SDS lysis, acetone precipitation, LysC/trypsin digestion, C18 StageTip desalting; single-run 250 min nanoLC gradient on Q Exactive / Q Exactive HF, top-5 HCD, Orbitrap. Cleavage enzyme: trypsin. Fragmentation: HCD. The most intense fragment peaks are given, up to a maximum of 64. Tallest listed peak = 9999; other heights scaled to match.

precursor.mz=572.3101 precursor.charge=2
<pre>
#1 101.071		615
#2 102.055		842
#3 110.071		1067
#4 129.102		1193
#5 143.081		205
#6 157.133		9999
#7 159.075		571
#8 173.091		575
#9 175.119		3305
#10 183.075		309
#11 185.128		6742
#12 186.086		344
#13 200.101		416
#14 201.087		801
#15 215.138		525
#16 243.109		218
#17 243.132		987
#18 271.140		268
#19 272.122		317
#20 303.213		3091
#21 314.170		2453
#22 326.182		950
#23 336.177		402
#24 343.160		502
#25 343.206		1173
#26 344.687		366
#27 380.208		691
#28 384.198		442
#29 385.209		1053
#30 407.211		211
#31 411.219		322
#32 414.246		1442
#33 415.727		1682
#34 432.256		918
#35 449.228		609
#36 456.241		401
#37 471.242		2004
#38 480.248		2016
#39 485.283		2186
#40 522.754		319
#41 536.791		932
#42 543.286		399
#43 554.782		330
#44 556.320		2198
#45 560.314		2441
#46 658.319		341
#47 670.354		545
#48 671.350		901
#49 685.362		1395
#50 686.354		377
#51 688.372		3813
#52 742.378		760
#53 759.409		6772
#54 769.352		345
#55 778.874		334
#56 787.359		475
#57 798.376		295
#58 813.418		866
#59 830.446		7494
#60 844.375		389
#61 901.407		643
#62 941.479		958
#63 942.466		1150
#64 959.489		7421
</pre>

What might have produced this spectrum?
- ALEAAQQEKR (secure, 99%)

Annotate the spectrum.
m/z 175.119: y1
m/z 303.213: y2
m/z 432.256: y3
m/z 560.314: y4
m/z 688.372: y5
m/z 344.687: y5++
m/z 759.409: y6
m/z 380.208: y6++
m/z 830.446: y7
m/z 415.727: y7++
m/z 959.489: y8
m/z 480.248: y8++
m/z 536.791: y9++
m/z 185.128: b2
m/z 314.170: b3
m/z 385.209: b4
m/z 456.241: b5
m/z 414.246: y3-H2O
m/z 543.286: y4-NH3
m/z 671.350: y5-NH3
m/z 336.177: y5-NH3++
m/z 742.378: y6-NH3
m/z 813.418: y7-NH3
m/z 407.211: y7-NH3++
m/z 941.479: y8-H2O
m/z 942.466: y8-NH3
m/z 471.242: y8-H2O++
m/z 157.133: a2
m/z 143.081: int(AA)
m/z 173.091: int(EA-CO)
m/z 183.075: int(EA-H2O)
m/z 200.101: int(AQ)
m/z 201.087: int(EA)
m/z 215.138: int(LE-CO)
m/z 243.132: int(LE)
m/z 271.140: int(AAQ)
m/z 272.122: int(EAA)
m/z 101.071: imm(Q)
m/z 102.055: imm(E)

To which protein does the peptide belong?
TBC1 domain family member 2A (TBC1D2, Q9BYX2), residues 335 to 344.

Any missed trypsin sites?
1 skipped, after K9.

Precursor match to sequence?
The expected m/z is 572.3095, making the error +1.1 ppm.

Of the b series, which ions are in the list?
b2, b3, b4 and b5.